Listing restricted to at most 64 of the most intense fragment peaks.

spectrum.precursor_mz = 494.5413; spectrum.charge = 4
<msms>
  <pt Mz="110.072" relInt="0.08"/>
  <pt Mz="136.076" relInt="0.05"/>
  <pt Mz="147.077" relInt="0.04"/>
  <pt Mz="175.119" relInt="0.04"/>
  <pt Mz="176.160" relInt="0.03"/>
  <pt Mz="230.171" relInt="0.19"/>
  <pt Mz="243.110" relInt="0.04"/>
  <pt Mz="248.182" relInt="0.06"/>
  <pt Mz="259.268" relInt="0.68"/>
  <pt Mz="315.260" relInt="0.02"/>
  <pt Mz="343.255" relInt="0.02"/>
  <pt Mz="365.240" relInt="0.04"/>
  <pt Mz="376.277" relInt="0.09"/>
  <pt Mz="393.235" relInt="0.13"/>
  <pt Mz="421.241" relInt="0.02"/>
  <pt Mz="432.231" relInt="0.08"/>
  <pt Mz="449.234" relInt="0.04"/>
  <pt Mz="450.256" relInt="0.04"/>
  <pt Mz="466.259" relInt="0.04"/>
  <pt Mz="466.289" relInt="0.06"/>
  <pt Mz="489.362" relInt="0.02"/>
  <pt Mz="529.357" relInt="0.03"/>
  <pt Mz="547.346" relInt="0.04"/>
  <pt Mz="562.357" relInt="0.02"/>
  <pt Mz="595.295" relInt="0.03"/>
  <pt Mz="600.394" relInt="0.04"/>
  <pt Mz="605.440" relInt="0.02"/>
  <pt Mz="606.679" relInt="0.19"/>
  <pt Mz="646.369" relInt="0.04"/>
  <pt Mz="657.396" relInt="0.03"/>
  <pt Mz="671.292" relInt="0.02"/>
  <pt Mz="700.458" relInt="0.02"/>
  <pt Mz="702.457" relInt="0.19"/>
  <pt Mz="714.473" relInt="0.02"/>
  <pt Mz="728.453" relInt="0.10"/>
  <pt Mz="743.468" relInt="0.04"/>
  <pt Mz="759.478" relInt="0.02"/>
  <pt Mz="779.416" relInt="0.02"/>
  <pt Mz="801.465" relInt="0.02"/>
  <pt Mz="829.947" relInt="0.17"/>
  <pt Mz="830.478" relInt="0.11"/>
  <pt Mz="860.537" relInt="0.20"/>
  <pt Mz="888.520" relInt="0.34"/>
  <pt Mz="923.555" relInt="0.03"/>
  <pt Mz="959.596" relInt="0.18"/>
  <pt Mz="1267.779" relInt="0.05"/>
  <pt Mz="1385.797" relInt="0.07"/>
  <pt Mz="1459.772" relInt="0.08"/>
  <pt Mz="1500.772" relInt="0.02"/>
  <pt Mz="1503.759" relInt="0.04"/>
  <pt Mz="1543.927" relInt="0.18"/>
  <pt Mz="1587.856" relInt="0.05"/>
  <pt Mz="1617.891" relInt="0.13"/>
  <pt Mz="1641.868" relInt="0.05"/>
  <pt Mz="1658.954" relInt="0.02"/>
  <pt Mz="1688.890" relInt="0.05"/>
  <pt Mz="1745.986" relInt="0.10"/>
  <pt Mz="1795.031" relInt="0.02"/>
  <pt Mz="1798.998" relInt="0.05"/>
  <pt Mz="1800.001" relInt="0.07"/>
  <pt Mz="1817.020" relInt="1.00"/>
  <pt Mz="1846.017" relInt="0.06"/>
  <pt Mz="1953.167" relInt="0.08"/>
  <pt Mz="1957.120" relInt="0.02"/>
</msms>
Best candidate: [TMT6plex]-SDYIALQAEK[TMT6plex]K[TMT6plex] + a sodium ion in place of a proton (+21.982 Da) (site open) (tentative, 40%)
Interpreted peaks: {"immonium Y": 136.076, "cleaved tag": 230.171, "y1+": 376.277, "b2+": 432.231, "b3+": 595.295, "b5+": 779.416, "y7+": 1267.779, "y9+": 1543.927, "y10+": 1658.954}

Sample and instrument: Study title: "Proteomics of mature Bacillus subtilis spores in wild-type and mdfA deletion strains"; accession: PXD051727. Sample species: Bacillus subtilis PY79. Experimental condition: strain: PY79; material: mature spores; extract: high pH reversed-phase peptide fraction; fraction: 4. Proteins were proteolysed with trypsin. Recorded on Orbitrap Fusion.